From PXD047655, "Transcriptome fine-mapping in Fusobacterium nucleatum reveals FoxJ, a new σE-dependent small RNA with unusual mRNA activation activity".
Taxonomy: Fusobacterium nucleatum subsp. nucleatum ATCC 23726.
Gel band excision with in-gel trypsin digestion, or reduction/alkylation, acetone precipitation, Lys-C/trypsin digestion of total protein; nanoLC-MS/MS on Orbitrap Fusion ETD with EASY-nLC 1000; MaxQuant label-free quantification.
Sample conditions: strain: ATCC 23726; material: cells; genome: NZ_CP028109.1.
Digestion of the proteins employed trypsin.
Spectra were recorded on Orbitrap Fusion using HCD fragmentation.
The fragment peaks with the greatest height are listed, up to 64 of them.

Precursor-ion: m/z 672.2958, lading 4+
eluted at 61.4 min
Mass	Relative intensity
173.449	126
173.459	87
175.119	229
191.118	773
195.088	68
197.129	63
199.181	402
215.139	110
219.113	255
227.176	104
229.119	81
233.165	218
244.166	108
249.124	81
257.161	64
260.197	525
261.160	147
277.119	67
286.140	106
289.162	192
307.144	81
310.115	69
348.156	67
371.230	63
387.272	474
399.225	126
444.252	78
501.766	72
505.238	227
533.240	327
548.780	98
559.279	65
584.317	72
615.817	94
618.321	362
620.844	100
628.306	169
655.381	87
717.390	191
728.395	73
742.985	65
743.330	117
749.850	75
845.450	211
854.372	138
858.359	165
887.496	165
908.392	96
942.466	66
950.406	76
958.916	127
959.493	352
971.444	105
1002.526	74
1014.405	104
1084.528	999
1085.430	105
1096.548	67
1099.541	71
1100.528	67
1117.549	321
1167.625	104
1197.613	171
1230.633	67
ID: AFEIDGHTDSDASDEHNQVLSENR
Confidence in the match: secure, 99%
Formula: C109H164N34O46; Matched intensity: 34%; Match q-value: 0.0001; Protein match: OmpA family protein (HMPREF0397_0908, D5RCH3); Species: Fusobacterium nucleatum; Neutral mass: 2685.154 Da; Residues the ladder does not order: A1-F2, I4-H7, D9-D11, A12-E15, S21-E22
Fragment assignments:
ion	m/z
y1	175.119
a2	191.118
b2	219.113
int. IDG	286.140
y2	289.162
int. DGH	310.115
b3	348.156
y4	505.238
y9^2	548.780
y5	618.321
y6	717.390
y13^2	749.850
y7	845.450
y16^2	908.392
y8-NH3	942.466
y17-NH3^2	950.406
y17^2	958.916
y8	959.493
y9	1096.548
Further peaks fit a co-eluting peptide: LIDDLRENDLK (2+, m/z 672.36): b2 227.176, y2 260.197, y7 887.496, y8 1002.526, b9 1084.528, y9 1117.549, b10 1197.613, y10 1230.633